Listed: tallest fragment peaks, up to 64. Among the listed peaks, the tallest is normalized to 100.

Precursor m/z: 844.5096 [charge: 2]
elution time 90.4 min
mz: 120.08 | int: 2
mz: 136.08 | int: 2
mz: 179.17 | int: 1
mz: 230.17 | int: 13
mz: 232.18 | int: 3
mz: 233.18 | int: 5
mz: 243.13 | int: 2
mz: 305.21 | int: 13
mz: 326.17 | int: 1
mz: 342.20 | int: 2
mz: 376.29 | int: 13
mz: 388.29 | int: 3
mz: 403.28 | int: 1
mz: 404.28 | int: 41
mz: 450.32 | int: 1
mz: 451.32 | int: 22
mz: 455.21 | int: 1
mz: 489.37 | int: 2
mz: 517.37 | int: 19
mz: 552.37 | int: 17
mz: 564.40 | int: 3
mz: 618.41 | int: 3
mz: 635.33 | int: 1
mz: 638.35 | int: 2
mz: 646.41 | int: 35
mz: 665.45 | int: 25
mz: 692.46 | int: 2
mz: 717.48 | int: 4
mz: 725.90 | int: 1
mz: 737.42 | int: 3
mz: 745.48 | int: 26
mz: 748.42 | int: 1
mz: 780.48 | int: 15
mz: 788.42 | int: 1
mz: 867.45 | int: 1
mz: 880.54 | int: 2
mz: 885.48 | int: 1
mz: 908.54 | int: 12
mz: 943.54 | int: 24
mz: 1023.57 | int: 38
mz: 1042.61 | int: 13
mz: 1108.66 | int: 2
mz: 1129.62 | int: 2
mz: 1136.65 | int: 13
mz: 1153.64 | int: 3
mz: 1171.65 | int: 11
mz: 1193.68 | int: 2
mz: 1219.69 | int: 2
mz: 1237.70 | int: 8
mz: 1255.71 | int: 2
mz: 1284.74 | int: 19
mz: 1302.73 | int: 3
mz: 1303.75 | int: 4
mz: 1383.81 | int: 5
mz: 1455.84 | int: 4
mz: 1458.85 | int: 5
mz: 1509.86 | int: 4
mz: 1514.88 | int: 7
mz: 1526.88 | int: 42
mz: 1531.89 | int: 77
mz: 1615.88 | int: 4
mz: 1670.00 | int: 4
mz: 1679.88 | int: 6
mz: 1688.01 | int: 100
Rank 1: [+304.2071]-VIEVYDLTK[+304.2071] (prob. 0.99)
Modifications: a TMTpro tag on the N-terminus and a TMTpro tag on K9; Monoisotopic mass: 1687.0053 Da; Share of listed intensity explained: 69%; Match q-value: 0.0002; Species: Rattus norvegicus; Residues whose order the peaks leave open: none
Ion assignments: 1688.01 = precursor, 404.28 = b(1), 1023.57 = b(6), 646.41 = b(3), 745.48 = b(4), 665.45 = y(3), 943.54 = y(5), 451.32 = y(1), 517.37 = b(2), 1284.74 = y(8), 552.37 = y(2), 780.48 = y(4), 376.29 = a(1), 305.21 = cleaved tag, 1042.61 = y(6), 1136.65 = b(7), 908.54 = b(5), 1171.65 = y(7), 1237.70 = b(8), 717.48 = a(4), 618.41 = a(3), 1153.64 = y(7)-H2O, 1219.69 = b(8)-H2O, 136.08 = Y immonium, 880.54 = a(5), 342.20 = internal IEV, 243.13 = internal IE, 489.37 = a(2), 1108.66 = a(7)

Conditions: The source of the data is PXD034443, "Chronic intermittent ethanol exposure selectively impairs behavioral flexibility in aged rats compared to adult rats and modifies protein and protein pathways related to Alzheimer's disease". Biological source: Rattus norvegicus. The sample: material: hippocampus; time: young adult (8 weeks old at start); tmt mix: ethanol gavage and water gavage rats; fraction: 6. Proteolysis was carried out with trypsin. Acquisition instrument: Q Exactive HF.